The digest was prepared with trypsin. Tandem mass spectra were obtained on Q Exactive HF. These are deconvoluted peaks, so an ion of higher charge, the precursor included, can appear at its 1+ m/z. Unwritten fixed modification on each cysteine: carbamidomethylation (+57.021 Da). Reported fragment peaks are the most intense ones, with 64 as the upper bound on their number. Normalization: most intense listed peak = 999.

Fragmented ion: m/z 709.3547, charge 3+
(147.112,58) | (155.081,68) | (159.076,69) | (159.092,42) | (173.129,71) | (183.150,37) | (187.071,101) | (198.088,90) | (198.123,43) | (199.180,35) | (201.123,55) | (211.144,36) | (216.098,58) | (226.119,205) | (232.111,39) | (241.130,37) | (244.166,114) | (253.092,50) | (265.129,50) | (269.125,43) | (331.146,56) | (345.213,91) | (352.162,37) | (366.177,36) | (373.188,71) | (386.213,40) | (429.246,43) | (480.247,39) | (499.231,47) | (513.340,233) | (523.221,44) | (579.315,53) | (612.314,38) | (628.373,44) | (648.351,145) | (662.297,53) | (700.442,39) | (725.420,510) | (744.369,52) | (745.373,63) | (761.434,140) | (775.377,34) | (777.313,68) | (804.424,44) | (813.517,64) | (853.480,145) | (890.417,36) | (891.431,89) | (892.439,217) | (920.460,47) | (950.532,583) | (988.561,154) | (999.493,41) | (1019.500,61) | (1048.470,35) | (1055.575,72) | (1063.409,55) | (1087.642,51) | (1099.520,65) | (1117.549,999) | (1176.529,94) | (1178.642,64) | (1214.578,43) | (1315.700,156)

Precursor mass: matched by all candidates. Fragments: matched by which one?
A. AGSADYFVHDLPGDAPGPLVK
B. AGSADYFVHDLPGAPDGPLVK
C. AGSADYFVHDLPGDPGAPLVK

Choice B (AGSADYFVHDLPGAPDGPLVK). b and y ions with a match: 10 for A, 12 for B and 9 for C.

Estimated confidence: secure, 99%
Fragment matches:
* 147.112 = y1
* 198.088 = b3-H2O
* 216.098 = b3
* 226.119 = internal-PGA
* 269.125 = b4-H2O
* 352.162 = internal-VHD
* 366.177 = internal-HDL
* 480.247 = internal-PDGPL
* 499.231 = internal-FVHD
* 513.340 = y5
* 523.221 = b10-H2O++
* 579.315 = internal-PDGPLV
* 628.373 = y6
* 725.420 = y7
* 853.480 = y9
* 920.460 = y17++
* 950.532 = y10
* 999.493 = y19++
* 1019.500 = y20-NH3++
* 1176.529 = b11
* 1178.642 = y12
* 1315.700 = y13